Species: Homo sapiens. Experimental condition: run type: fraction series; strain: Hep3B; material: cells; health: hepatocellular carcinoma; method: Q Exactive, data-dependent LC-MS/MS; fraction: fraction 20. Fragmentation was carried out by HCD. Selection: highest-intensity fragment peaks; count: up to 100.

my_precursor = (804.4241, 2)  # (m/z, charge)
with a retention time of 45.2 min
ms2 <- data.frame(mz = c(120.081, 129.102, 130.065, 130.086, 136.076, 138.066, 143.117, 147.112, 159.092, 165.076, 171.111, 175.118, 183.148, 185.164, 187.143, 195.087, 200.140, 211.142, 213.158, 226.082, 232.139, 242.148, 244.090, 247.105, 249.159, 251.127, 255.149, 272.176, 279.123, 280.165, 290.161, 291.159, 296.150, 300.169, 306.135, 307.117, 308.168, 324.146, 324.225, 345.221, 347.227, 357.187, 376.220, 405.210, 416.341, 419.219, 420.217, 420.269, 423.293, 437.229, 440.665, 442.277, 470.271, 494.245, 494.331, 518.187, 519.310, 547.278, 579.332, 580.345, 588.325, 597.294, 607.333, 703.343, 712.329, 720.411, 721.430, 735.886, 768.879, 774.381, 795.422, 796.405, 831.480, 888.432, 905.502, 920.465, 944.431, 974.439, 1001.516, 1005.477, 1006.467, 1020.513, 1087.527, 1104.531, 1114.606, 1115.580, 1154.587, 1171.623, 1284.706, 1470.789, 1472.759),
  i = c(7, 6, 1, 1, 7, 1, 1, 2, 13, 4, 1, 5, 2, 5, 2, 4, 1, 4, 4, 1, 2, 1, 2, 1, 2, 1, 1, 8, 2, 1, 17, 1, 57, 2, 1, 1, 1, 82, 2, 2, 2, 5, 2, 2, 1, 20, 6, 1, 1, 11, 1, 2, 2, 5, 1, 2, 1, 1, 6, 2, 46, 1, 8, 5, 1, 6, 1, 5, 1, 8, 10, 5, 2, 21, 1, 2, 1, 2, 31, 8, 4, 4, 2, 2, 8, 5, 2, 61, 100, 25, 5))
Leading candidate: HWLGLLNADGWIGR (near certain, 99%)
Chemical formula: C75H110N22O18
Precursor error: -2.0 ppm
Cleavages seen: 12 of 13
From protein: Mannosyl-oligosaccharide glucosidase (MOGS, Q13724)
Protein positions: 473-486
Precursor neutral mass: 1606.834 Da
Residues the ladder does not order: G10-W11
Identified fragments: 143.117 internal LG-CO, 159.092 Imm-W, 171.111 internal LG, 175.118 y1, 232.139 y2, 244.090 internal ADG, 272.176 internal WL-CO, 296.150 a2, 300.169 internal WL, 306.135 b2-H2O, 324.146 b2, 345.221 y3, 419.219 b3-H2O, 437.229 b3, 494.245 b4, 588.325 y5, 607.333 b5, 703.343 y6, 720.411 b6, 735.886 y13(2+), 774.381 y7, 795.422 prec-H2O(2+), 888.432 y8, 905.502 b8, 1001.516 y9, 1020.513 b9, 1114.606 y10, 1154.587 y11-NH3, 1171.623 y11, 1284.706 y12, 1470.789 y13